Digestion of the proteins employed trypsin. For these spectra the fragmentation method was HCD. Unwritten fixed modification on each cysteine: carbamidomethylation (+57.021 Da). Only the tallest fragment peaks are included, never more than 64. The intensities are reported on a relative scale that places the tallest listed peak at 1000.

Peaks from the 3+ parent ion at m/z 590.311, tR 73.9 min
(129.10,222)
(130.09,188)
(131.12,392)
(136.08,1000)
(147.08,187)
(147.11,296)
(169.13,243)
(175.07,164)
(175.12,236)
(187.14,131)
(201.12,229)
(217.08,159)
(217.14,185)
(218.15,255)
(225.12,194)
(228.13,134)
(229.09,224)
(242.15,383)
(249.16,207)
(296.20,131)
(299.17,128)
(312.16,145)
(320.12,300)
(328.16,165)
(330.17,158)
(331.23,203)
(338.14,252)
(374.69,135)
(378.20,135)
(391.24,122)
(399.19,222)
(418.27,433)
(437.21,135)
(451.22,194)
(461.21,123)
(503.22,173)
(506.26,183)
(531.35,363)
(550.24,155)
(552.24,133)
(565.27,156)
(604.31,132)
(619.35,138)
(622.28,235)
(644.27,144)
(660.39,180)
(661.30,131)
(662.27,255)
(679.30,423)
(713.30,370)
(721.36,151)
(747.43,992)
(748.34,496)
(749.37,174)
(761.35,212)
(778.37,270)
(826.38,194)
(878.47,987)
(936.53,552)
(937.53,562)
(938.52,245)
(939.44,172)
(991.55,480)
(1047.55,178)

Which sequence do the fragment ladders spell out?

The neutral mass is 1767.911 Da for the 3+ precursor at m/z 590.311.

y series read C-terminus first; origin at water plus a proton (19.018):
y1 147.11: +128.09 = K
y2 218.15: +71.04 = A
y3 331.23: +113.08 = L/I
y4 418.27: +87.04 = S
y5 531.35: +113.08 = L/I
y6 660.39: +129.04 = E
y7 747.43: +87.04 = S
y8 878.47: +131.04 = M
y9 991.55: +113.08 = L/I
Going from the last y ion to the whole peptide (MH+): 777.37 = an unassigned stretch

The b ladder begins at 1.007 (a proton) and is read from the N-terminus:
b2 175.07: +174.06 = a gap consistent with S + S
b3 338.14: +163.07 = Y
b4 451.22: +113.08 = L/I
b5 565.27: +114.05 = N
b6 679.30: +114.03 = N
b7 778.37: +99.07 = V

Partial sequence: <174.06>YLNNVLMSELSLAK. Leu and Ile weigh the same, so both are written L.

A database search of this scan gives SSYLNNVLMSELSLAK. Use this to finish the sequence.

SS weighs 174.064, for the gap of 174.06.
The whole peptide comes to 1767.908 Da, against 1767.911 measured.

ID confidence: confident
Interpreted peaks: imm. Y = 136.08, y7 = 747.43, y8 = 878.47, y9 = 991.55, y4 = 418.27, b6 = 679.30, y5 = 531.35, b3-H2O = 320.12, y1 = 147.11, b7 = 778.37, y2 = 218.15, b3 = 338.14, y2-NH3 = 201.12, NN internal = 229.09, y1-H2O = 129.10, b7-NH3 = 761.35, y3 = 331.23, b4 = 451.22, y1-NH3 = 130.09, a2 = 147.08, y6 = 660.39, NNV internal = 328.16, b2 = 175.07, SE internal = 217.08, SEL internal = 330.17, b5 = 565.27, SEL-H2O internal = 312.16, LN internal = 228.13, LMSE internal = 461.21
Likely also present: LQGFLLDMLK, charge 2, m/z 589.34; its peaks: b2 = 242.15, b3 = 299.17, y3 = 391.24, y4 = 506.26, y5 = 619.35, y8 = 936.53